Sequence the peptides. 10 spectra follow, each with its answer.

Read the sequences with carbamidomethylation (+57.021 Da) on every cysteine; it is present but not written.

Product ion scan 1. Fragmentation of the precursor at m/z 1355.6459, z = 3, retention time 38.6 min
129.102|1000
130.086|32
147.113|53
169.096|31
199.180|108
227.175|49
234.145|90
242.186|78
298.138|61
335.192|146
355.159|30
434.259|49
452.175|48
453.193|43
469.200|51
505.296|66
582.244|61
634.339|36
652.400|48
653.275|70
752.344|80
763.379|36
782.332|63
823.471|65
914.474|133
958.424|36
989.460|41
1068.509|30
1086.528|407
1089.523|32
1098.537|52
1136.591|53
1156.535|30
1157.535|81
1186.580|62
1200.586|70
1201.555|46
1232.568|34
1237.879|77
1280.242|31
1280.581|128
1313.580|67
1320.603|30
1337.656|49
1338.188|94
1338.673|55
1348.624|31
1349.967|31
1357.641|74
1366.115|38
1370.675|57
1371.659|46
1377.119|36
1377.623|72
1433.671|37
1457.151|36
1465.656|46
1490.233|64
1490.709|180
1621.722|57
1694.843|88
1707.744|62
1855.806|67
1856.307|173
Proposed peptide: ILKPAEGNPTDQAGFSEDRDFGYSVGLNPPEEEAVTSK
Estimated probability: 90%
Competing matches: none found
Formula: C177H270N46O64
Error: -3.2 ppm
Explained intensity: 51%
Bond coverage: 13 of 37
Identified fragments:
147.113	y1
234.145	y2
335.192	y3
434.259	y4
505.296	y5
634.339	y6
763.379	y7
1086.528	y10
1370.675	y13
1621.722	y30(2+)
227.175	b2
652.400	b6
823.471	b8
1136.591	b11
129.102	y1-18
130.086	y1-17
1068.509	y10-18
1089.523	y20-17(2+)
199.180	a2
1349.967	p-17(3+)
298.138	internal PAE
355.159	internal PAEG
469.200	internal PAEGN
653.275	internal PPEEEA

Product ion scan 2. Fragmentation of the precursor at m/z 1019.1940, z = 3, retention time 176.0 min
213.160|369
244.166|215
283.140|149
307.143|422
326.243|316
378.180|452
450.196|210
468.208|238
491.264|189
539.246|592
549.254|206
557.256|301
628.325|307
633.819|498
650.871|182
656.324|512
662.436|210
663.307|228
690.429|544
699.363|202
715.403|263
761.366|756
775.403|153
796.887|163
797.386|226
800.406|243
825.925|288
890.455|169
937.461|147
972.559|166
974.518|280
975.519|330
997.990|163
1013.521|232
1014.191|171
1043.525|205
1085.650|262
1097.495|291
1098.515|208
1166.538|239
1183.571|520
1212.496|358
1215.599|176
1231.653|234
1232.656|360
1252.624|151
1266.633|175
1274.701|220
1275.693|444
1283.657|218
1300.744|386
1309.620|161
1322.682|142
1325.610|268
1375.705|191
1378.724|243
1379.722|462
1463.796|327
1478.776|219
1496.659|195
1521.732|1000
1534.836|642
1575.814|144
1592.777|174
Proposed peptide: VIILNHPGQISAGYAPVLDCHTAHIACK
Estimated probability: 99%
Competing matches: none found
Formula: C135H215N39O38S2
Error: +2.3 ppm
Explained intensity: 51%
Bond coverage: 17 of 27
Identified fragments:
307.143	y2
378.180	y3
491.264	y4
628.325	y5
699.363	y6
800.406	y7
937.461	y8
1097.495	y9
549.254	y9(2+)
1325.610	y11
663.307	y11(2+)
1521.732	y13
761.366	y13(2+)
1592.777	y14
796.887	y14(2+)
1183.571	y22(2+)
213.160	b2
326.243	b3
690.429	b6
972.559	b9
1085.650	b10
1300.744	b13
650.871	b13(2+)
1463.796	b14
1534.836	b15
662.436	a6
1013.521	p-17(3+)
283.140	internal PGQ
797.386	y14(2+) 13C

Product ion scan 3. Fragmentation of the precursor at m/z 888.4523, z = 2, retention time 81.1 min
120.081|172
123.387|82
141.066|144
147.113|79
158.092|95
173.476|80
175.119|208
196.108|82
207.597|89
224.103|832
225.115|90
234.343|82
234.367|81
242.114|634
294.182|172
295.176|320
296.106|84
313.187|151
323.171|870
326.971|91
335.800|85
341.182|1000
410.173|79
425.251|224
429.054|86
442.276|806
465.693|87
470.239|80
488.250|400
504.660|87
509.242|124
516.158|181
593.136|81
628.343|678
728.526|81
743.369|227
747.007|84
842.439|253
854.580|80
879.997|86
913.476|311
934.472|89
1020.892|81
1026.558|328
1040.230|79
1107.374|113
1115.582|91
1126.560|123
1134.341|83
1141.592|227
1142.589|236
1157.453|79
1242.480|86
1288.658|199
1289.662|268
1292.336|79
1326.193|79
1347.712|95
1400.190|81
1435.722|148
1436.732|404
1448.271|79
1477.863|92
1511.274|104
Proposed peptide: [+43.0058]-PTVFFDIAVDGEPLGR
Estimated probability: 99%
Competing matches: none found
Formula: C81H122N20O25
Error: +0.6 ppm
Explained intensity: 69%
Bond coverage: 12 of 15
Identified fragments:
175.119	y1
442.276	y4
628.343	y6
743.369	y7
842.439	y8
913.476	y9
1026.558	y10
1141.592	y11
1288.658	y12
1435.722	y13
141.066	b1
242.114	b2
341.182	b3
488.250	b4
934.472	b8
158.092	y1-17
425.251	y4-17
224.103	b2-18
323.171	b3-18
470.239	b4-18
313.187	a3
410.173	internal FFD
509.242	internal VFFD
120.081	imm. F
1142.589	y11 13C
1289.662	y12 13C

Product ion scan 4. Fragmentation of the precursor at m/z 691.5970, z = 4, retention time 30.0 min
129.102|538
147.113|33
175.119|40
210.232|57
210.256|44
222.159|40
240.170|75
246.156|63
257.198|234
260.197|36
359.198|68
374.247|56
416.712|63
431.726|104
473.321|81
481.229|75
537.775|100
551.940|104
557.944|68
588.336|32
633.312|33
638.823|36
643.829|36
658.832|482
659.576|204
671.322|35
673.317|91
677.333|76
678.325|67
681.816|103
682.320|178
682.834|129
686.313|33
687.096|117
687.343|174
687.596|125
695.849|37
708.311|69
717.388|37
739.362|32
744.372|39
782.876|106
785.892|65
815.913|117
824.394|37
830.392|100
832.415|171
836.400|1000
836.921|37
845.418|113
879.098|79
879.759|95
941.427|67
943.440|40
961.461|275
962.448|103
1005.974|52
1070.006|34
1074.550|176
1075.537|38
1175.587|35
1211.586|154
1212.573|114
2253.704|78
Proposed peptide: KKPDGVKESTESSNTTIEDEDVKAR
Estimated probability: 99%
Competing matches: none found
Formula: C113H191N33O47
Error: +0.7 ppm
Explained intensity: 61%
Bond coverage: 18 of 24
Identified fragments:
175.119	y1
246.156	y2
374.247	y3
473.321	y4
717.388	y6
359.198	y6(2+)
832.415	y7
416.712	y7(2+)
961.461	y8
481.229	y8(2+)
1074.550	y9
537.775	y9(2+)
1175.587	y10
638.823	y11(2+)
695.849	y12(2+)
739.362	y13(2+)
782.876	y14(2+)
941.427	y17(2+)
1005.974	y18(2+)
1070.006	y19(2+)
836.400	y23(3+)
879.098	y24(3+)
659.576	y24(4+)
257.198	b2
129.102	b2(2+)
643.829	b12(2+)
687.343	b13(2+)
744.372	b14(2+)
845.418	b16(2+)
943.440	y8-18
240.170	b2-17
785.892	b15-18(2+)
687.096	p-18(4+)

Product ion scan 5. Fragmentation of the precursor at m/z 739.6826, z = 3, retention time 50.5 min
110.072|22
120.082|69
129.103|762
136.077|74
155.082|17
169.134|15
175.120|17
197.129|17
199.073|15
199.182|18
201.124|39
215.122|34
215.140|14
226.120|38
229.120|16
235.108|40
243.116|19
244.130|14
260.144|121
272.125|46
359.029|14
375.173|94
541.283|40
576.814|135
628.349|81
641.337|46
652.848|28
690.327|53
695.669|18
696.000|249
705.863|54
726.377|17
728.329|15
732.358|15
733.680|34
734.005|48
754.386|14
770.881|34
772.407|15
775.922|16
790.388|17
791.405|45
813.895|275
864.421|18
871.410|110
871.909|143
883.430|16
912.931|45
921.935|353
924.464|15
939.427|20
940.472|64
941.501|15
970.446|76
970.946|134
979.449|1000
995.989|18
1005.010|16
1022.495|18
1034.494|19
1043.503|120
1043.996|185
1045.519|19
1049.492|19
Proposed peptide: MKDTDSEEEIREAFRVFD
Estimated probability: 99%
Competing matches: none found
Formula: C94H145N25O35S
Error: +9.2 ppm
Explained intensity: 65%
Bond coverage: 10 of 17
Identified fragments:
754.386	y6
883.430	y7
576.814	y9(2+)
641.337	y10(2+)
705.863	y11(2+)
813.895	y13(2+)
871.410	y14(2+)
921.935	y15(2+)
979.449	y16(2+)
1043.503	y17(2+)
696.000	y17(3+)
260.144	b2
375.173	b3
912.931	y15-18(2+)
970.446	y16-18(2+)
1034.494	y17-18(2+)
243.116	b2-17
733.680	p-18(3+)
734.005	p-17(3+)
244.130	internal KD
120.082	imm. F
871.909	y14(2+) 13C
970.946	y16-18(2+) 13C
1043.996	y17(2+) 13C

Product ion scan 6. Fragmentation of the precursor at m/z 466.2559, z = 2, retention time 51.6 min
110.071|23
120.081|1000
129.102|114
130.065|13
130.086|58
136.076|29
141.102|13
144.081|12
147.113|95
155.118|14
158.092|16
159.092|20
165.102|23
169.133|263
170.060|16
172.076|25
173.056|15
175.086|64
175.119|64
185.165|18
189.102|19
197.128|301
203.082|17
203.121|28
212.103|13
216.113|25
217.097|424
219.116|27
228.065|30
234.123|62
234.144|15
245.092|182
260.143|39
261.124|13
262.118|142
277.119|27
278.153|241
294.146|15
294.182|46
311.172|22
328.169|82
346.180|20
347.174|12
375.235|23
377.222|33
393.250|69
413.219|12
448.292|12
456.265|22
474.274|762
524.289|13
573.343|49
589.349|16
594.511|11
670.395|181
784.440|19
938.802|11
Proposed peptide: FNPVPVMK
Estimated probability: 99%
Competing matches: none found
Formula: C44H70N10O10S
Error: -2.6 ppm
Explained intensity: 77%
Bond coverage: 7 of 7
Identified fragments:
147.113	y1
278.153	y2
377.222	y3
474.274	y4
573.343	y5
670.395	y6
784.440	y7
262.118	b2
129.102	y1-18
130.086	y1-17
260.143	y2-18
261.124	y2-17
456.265	y4-18
245.092	b2-17
234.123	a2
169.133	internal PV-28
197.128	internal PV
212.103	internal NP
294.182	internal PVP
311.172	internal NPV
328.169	internal PVM
393.250	internal PVPV
524.289	internal PVPVM
120.081	imm. F

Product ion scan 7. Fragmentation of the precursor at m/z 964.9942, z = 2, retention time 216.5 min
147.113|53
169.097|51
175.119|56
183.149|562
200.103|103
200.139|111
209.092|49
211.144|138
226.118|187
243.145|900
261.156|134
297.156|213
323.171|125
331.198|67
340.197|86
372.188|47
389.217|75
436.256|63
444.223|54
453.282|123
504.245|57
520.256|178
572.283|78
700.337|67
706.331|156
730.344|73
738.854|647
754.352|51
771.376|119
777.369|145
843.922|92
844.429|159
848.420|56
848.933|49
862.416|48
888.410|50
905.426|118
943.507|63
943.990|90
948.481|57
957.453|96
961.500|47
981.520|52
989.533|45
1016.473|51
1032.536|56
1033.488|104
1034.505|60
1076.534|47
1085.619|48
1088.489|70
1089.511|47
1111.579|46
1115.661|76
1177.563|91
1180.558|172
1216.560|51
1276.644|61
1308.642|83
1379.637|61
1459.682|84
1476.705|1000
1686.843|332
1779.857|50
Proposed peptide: [+43.0058]-AKPIPAQFQQAWMQNK
Estimated probability: 99%
Competing matches: none found
Formula: C87H133N25O23S
Error: +0.6 ppm
Explained intensity: 77%
Bond coverage: 13 of 15
Identified fragments:
147.113	y1
261.156	y2
389.217	y3
520.256	y4
706.331	y5
777.369	y6
905.426	y7
1033.488	y8
1180.558	y9
1379.637	y11
1476.705	y12
738.854	y12(2+)
1686.843	y14
843.922	y14(2+)
243.145	b2
340.197	b3
453.282	b4
372.188	y3-17
888.410	y7-17
1016.473	y8-17
1459.682	y12-17
730.344	y12-17(2+)
226.118	b2-17
323.171	b3-17
436.256	b4-17
169.097	internal PA
183.149	internal PI-28
200.103	internal AQ
211.144	internal PI
297.156	internal PAQ
444.223	internal PAQF
572.283	internal PAQFQ
700.337	internal PAQFQQ
844.429	y14(2+) 13C

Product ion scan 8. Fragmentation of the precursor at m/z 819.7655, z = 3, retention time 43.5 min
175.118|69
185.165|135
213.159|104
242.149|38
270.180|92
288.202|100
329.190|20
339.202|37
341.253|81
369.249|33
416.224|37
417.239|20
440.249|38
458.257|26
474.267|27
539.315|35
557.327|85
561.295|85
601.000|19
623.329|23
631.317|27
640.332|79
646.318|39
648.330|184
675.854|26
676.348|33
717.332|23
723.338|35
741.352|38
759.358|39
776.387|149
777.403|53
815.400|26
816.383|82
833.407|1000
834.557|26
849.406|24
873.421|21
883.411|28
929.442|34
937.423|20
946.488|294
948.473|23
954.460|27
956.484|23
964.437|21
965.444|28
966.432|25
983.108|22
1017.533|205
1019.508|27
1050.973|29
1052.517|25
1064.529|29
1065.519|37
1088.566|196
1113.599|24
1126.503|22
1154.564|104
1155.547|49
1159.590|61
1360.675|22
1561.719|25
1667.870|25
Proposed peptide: LVGVSTPLQGGSNSAAAIGQSSGELR picked at isotope +1
Estimated probability: 90%
Competing matches: none found
Formula: C102H174N32O38
Explained intensity: 73%
Bond coverage: 17 of 25
Identified fragments:
175.118	y1
288.202	y2
417.239	y3
474.267	y4
561.295	y5
648.330	y6
776.387	y7
833.407	y8
946.488	y9
1017.533	y10
1088.566	y11
1159.590	y12
1360.675	y14
213.159	b2
270.180	b3
369.249	b4
557.327	b6
759.358	y7-17
815.400	y8-18
816.383	y8-17
539.315	b6-18
185.165	a2
341.253	a4
242.149	internal LQ
339.202	internal PLQ
440.249	internal TPLQ

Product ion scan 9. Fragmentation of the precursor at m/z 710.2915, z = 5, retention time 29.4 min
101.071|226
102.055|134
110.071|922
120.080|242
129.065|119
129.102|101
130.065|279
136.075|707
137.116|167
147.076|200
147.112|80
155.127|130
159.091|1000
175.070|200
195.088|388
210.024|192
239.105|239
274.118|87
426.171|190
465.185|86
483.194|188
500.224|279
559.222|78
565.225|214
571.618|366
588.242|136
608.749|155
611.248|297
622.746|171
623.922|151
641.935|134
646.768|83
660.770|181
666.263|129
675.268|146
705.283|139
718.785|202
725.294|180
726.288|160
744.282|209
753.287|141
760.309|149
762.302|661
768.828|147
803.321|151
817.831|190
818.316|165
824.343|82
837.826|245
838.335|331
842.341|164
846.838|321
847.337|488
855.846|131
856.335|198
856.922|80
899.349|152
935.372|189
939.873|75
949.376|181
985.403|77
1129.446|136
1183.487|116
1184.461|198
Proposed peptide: HGSGSGQSSGFGHHESSSWQSSGYTQ[+0.9840]HGSGSGHSSS
Estimated probability: 90%
Competing matches: none found
Formula: C143H199N49O59
Error: +3.8 ppm
Explained intensity: 66%
Bond coverage: 17 of 35
Identified fragments:
705.283	y8
762.302	y9
899.349	y10
1129.446	y12
565.225	y12(2+)
646.768	y13(2+)
675.268	y14(2+)
718.785	y15(2+)
195.088	b2
426.171	b5
483.194	b6
611.248	b7
842.341	b10
1183.487	b13
660.770	b14(2+)
725.294	b15(2+)
768.828	b16(2+)
855.846	b18(2+)
175.070	y2-18
744.282	y9-18
666.263	y14-18(2+)
753.287	y16-18(2+)
817.831	y17-17(2+)
465.185	b6-18
824.343	b10-18
760.309	b16-17(2+)
803.321	b17-18(2+)
846.838	b18-18(2+)
847.337	b18-17(2+)
939.873	b19-18(2+)
274.118	internal SW
101.071	imm. Q
102.055	imm. E
110.071	imm. H
120.080	imm. F
136.075	imm. Y
159.091	imm. W

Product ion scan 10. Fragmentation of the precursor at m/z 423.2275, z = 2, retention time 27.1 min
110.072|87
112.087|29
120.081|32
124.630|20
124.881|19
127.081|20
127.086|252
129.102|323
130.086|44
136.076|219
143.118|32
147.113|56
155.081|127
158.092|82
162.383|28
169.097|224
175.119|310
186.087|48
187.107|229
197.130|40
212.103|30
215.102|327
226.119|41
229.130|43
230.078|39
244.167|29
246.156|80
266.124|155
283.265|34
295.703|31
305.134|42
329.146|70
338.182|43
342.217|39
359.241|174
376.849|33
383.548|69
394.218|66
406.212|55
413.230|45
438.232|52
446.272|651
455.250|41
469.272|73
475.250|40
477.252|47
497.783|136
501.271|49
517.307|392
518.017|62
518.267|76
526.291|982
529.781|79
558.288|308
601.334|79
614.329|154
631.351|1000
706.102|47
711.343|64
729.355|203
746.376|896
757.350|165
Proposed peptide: VDNASLAR
Estimated probability: 99%
Competing matches: none found
Formula: C34H60N12O13
Error: +0.2 ppm
Explained intensity: 51%
Bond coverage: 7 of 7
Identified fragments:
175.119	y1
246.156	y2
359.241	y3
446.272	y4
517.307	y5
631.351	y6
746.376	y7
215.102	b2
329.146	b3
158.092	y1-17
229.130	y2-17
342.217	y3-17
614.329	y6-17
729.355	y7-17
187.107	a2
186.087	internal NA
230.078	internal DN
112.087	imm. R-17

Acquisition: Organism: Homo sapiens. The spectra were recorded with HCD fragmentation.